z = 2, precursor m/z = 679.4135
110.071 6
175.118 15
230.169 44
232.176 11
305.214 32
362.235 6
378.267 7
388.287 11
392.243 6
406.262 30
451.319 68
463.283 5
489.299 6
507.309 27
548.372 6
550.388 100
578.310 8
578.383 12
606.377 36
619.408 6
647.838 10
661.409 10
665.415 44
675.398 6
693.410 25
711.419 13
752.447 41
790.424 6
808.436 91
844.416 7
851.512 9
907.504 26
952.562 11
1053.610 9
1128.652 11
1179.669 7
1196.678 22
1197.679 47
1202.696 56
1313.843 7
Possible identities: {"(tmtpro)-TTVSN(deam)VK(tmtpro)": "99%"}
Chemical formula: C47[13C]14H106N10[15N]4O19 | Precursor error: +1.1 ppm | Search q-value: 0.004 | From protein: Glutathione peroxidase 3 (Gpx3, P46412) | Order not shown by the fragments: none
Assigned peaks: {"y1": 451.32, "y2": 550.39, "y3": 665.42, "y4": 752.45, "y5": 851.51, "y6": 952.56, "b1": 406.26, "b2": 507.31, "b3": 606.38, "b4": 693.41, "b5": 808.44, "b6": 907.50, "b2-18": 489.30, "b4-18": 675.40, "b5-18": 790.42, "a1": 378.27, "a3": 578.38, "tag ion": 305.21}

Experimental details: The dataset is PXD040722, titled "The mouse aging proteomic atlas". Source organism: Mus musculus. The sample: strain: C57BL/6J; genotype: wild type; mixed in run: ages 6, 15, 24 and 30 months. Proteins were subjected to digestion with trypsin. Instrument | Orbitrap Fusion Lumos.